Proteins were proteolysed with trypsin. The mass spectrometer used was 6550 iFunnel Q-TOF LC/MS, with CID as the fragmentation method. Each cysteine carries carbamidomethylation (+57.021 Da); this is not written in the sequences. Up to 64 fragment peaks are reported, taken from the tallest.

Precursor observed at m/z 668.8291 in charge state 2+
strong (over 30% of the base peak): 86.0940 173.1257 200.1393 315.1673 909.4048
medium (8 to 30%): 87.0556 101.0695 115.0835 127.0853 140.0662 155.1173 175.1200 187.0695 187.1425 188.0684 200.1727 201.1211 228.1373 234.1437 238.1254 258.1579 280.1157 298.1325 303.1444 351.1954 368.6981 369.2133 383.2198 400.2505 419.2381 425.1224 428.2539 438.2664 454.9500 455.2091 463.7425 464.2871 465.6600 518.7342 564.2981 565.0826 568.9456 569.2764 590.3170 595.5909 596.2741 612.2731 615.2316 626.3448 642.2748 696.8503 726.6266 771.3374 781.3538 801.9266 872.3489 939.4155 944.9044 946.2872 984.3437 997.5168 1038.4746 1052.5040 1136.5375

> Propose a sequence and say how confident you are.
SINLPYDDPFR
Estimated confidence: 95%

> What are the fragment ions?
{"86.0940": "imm(L/I)", "87.0556": "imm(N)", "173.1257": "a2", "175.1200": "y1", "201.1211": "b2", "315.1673": "b3", "419.2381": "y3", "428.2539": "b4", "455.2091": "y7^2", "909.4048": "y7", "1136.5375": "y9"}